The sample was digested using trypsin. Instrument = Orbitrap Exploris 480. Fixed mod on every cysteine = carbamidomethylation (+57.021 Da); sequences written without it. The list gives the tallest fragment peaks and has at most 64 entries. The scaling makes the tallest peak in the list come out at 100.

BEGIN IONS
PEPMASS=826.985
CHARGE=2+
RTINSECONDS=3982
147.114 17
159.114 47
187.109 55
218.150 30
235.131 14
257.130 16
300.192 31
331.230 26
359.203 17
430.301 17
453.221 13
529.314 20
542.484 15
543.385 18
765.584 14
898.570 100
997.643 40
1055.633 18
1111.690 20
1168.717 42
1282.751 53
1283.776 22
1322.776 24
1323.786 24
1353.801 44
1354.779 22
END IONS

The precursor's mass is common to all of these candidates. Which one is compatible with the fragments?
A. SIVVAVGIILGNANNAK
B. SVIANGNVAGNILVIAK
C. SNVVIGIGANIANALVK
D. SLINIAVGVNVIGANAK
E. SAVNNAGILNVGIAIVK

(B)
Ion types: b and y; matched: 4 for A, 13 for B, 2 for C, 2 for D and 3 for E.

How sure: very high, 99%
Annotated peaks: y1 147.11; y2 218.15; y3 331.23; y4 430.30; y5 543.39; y9 898.57; y10 997.64; y11 1111.69; y12 1168.72; y13 1282.75; y14 1353.80; b2 187.11; b3 300.19; a2 159.11